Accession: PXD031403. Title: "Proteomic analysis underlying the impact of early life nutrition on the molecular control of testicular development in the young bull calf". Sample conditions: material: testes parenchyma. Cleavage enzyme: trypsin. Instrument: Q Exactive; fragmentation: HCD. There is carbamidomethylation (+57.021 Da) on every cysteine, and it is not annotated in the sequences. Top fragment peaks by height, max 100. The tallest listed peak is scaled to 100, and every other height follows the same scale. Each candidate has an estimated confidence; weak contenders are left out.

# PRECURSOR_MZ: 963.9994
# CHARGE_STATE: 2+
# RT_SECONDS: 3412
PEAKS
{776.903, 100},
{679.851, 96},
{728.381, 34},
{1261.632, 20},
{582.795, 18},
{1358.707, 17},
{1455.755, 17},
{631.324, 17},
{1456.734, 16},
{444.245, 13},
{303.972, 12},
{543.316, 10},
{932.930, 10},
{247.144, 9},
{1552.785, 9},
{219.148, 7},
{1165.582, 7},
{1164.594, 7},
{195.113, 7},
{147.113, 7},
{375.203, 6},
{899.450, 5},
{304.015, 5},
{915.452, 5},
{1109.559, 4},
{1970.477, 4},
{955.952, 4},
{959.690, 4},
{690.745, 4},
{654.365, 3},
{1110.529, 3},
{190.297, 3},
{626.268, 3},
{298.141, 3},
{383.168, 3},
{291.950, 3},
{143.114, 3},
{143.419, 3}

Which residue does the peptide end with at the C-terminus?
Lysine, symbol K.

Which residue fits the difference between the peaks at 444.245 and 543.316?
The difference is 99.071, which corresponds to valine (V), residue mass 99.068.

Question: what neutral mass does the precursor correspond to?
Subtract 1.00728 from the m/z and multiply the result by 2: 1925.984 Da.

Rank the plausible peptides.
VFQPPPPPPAPSGDVPAEK (prob. 0.99)

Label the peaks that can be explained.
147.113 y1; 195.113 internal PP; 219.148 a2; 247.144 b2; 298.141 internal PAE; 375.203 b3; 444.245 y4; 543.316 y5; 582.795 y12++; 631.324 y13++; 679.851 y14++; 728.381 y15++; 776.903 y16++; 899.450 y9; 1164.594 y12; 1261.632 y13; 1358.707 y14; 1455.755 y15; 1552.785 y16

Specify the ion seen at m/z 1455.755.
The identity of the m/z 1455.755 peak is y15: the last 15 residues (PPPPPAPSGDVPAEK), charge 1+.

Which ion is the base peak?
The peak at m/z 776.903 is y16++: the last 16 residues (PPPPPPAPSGDVPAEK), charge 2+.

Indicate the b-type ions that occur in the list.
b2 and b3.